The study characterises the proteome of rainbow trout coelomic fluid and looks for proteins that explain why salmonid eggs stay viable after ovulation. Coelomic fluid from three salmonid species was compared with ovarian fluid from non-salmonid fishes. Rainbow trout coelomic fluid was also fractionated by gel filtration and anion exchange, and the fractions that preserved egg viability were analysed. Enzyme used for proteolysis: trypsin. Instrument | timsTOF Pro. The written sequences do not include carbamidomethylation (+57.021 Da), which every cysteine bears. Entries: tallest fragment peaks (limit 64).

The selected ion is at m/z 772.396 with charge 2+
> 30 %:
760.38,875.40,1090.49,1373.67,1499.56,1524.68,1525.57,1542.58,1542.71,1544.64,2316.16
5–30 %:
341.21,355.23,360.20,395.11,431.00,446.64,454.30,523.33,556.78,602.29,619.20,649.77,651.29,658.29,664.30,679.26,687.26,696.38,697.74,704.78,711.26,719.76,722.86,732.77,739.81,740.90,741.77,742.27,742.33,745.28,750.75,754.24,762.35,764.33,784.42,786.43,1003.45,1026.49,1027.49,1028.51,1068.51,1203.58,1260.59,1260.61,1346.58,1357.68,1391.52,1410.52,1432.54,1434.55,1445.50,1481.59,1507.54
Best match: VAIGISQDPM[Oxidation]GVQGR, probability 99%
Molecular formula: C64H110N20O22S
Matched intensity: 38%
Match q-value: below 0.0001
Precursor neutral mass: 1542.777 Da
Residues the ladder does not order: P9-M10, G11-V12, Q13-R15
Assignments: 341.21 -> b4, 355.23 -> AIGI internal, 360.20 -> y3, 454.30 -> b5, 523.33 -> b6-18, 602.29 -> y11^2, 696.38 -> y7-64, 722.86 -> y14^2, 760.38 -> y7, 784.42 -> b8, 875.40 -> y8, 1003.45 -> y9, 1026.49 -> y10-64, 1027.49 -> y10-64 13C, 1028.51 -> b10, 1068.51 -> b11-17, 1090.49 -> y10, 1203.58 -> y11, 1260.61 -> y12, 1373.67 -> y13